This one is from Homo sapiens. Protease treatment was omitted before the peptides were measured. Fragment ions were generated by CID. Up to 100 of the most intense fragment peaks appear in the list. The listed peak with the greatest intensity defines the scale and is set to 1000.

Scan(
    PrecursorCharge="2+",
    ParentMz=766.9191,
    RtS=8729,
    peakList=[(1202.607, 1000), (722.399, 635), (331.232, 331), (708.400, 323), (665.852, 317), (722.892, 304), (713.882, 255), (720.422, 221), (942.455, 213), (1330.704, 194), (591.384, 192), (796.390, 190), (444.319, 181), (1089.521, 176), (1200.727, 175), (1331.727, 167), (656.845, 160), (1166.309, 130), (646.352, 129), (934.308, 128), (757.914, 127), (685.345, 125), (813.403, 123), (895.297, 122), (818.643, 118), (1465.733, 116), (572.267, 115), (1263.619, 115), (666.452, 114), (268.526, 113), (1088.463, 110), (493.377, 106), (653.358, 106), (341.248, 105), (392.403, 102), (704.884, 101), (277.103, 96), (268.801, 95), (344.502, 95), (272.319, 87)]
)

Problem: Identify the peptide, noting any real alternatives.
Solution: VEQNTLQEFLKLA
Confidence: confident

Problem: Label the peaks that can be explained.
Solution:
ion	m/z
y3	331.23
y4	444.32
b5	572.27
y5	591.38
b11-18^2	656.85
b11^2	665.85
b6	685.35
b12-17^2	713.88
y6	720.42
b12^2	722.40
p-18^2	757.91
b7-17	796.39
b7	813.40
b8	942.46
b9	1089.52
b10	1202.61
b11	1330.70

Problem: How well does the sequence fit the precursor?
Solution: By calculation the m/z is 766.9196, which means an error of -0.6 ppm.

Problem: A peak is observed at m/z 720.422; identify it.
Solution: Peak m/z 720.422 -> y6: the last 6 residues (EFLKLA), charge 1+.

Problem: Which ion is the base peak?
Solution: m/z 1202.607 is due to b10, that is, the first 10 residues (VEQNTLQEFL), charge 1+.

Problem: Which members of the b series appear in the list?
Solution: b5, b6, b7, b8, b9, b10, b11 and b12.